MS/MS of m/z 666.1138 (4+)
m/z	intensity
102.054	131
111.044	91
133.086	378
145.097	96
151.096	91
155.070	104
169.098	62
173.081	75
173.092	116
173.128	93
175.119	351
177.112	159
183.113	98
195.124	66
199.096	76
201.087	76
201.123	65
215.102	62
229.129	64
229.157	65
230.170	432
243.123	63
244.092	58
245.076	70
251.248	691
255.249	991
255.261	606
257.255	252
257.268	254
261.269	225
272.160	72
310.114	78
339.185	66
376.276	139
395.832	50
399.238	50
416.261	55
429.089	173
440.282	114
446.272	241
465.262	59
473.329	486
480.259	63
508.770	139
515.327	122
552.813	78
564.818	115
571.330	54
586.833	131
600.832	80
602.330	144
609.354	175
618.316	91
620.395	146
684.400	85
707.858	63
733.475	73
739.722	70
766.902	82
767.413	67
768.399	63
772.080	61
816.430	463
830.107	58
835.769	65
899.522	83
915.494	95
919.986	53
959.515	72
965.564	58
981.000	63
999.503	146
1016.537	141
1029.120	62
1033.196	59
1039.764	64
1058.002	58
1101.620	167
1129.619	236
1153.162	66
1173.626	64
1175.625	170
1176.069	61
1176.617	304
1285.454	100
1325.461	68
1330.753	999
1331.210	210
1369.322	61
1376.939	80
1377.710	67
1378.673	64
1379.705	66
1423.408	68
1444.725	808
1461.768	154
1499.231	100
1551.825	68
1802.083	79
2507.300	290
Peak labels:
175.119 y1
446.272 y4
618.316 y6
552.813 y8(2+)
609.354 y9(2+)
1461.768 y11
766.902 y12(2+)
981.000 y16(2+)
229.157 b2(2+)
959.515 b6
480.259 b6(2+)
1016.537 b7
508.770 b7(2+)
1129.619 b8
600.832 b9(2+)
1444.725 b11
229.129 y2-17
440.282 b2-17
684.400 b4-17
999.503 b7-17
1101.620 a8
1331.210 precursor(2+)
272.160 VTA internal
102.054 imm. E
230.170 whole tag
Putative peptide: (tmt)-ARPFEEGLAEDIEK(tmt)GDVTAR, very strong
PTMs: a TMT 6/10/11-plex tag on the N-terminus and a TMT 6/10/11-plex tag on K14; Theoretical neutral mass: 2660.4175 Da; Precursor error: +3.2 ppm; Share of listed intensity explained: 28%; Cleavages seen: 11 of 19

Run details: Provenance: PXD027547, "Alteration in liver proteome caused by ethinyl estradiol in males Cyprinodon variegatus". The sample was prepared from Cyprinodon variegatus. The sample: run type: fraction series; material: liver; sex: male; TMT mix: 5 ethinyl estradiol 100 ng/L pools and 5 solvent control (DMSO) pools; time: 7 days exposure. Proteins were digested with trypsin. Acquired on LTQ Orbitrap Elite.